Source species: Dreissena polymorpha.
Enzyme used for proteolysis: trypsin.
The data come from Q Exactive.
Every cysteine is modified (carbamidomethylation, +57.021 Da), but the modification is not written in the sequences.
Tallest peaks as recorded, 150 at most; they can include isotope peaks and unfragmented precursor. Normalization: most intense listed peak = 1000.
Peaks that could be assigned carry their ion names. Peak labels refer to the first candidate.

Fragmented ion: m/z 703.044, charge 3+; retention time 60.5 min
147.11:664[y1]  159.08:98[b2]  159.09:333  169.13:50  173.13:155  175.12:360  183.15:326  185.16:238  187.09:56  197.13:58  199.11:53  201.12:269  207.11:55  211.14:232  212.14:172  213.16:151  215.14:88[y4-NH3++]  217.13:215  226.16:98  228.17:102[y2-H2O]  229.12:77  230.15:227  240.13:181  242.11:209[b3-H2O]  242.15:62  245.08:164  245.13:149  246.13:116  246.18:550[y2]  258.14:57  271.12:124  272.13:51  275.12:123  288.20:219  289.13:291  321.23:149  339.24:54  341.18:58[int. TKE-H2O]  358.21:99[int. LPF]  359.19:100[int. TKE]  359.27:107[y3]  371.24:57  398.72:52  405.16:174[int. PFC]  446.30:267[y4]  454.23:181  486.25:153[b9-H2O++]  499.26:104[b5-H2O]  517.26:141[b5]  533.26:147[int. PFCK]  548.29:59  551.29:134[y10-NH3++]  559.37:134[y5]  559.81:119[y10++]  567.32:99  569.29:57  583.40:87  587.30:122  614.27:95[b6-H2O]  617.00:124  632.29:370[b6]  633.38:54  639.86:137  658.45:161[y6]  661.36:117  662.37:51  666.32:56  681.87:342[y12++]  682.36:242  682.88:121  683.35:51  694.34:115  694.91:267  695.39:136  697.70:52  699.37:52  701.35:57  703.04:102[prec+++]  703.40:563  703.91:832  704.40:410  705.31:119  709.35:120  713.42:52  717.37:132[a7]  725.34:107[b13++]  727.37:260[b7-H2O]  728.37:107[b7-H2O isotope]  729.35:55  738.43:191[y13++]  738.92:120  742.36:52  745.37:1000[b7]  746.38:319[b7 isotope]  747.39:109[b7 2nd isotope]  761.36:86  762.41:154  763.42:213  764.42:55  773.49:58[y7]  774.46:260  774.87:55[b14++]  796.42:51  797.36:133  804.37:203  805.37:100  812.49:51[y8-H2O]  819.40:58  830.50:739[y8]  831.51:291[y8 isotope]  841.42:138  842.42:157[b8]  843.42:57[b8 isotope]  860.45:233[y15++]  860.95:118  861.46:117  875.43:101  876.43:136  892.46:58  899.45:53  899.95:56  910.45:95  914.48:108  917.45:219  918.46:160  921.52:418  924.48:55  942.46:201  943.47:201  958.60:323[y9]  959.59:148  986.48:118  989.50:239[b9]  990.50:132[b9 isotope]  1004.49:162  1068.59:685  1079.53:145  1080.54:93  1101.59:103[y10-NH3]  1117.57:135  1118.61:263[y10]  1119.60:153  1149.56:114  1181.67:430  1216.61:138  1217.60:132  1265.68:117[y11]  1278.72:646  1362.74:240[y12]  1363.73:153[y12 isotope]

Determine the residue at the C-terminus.
That is lysine (K).

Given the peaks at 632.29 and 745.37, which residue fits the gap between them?
Between the peaks lies a gap of 113.08, matching leucine or isoleucine (L/I), for which the residue mass is 113.08.

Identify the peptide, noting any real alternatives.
{"GTTKEDLPFCKGDVLSIVK": "99%"}
Likely interfering peptide: KPLFFSQGTLLR (2+, m/z 703.91): 175.12 [y1]; 226.16 [b2]; 288.20 [y2]; 339.24 [b3]; 633.38 [b5]; 921.52 [y8]; 1068.59 [y9]; 1181.67 [y10]; 1278.72 [y11]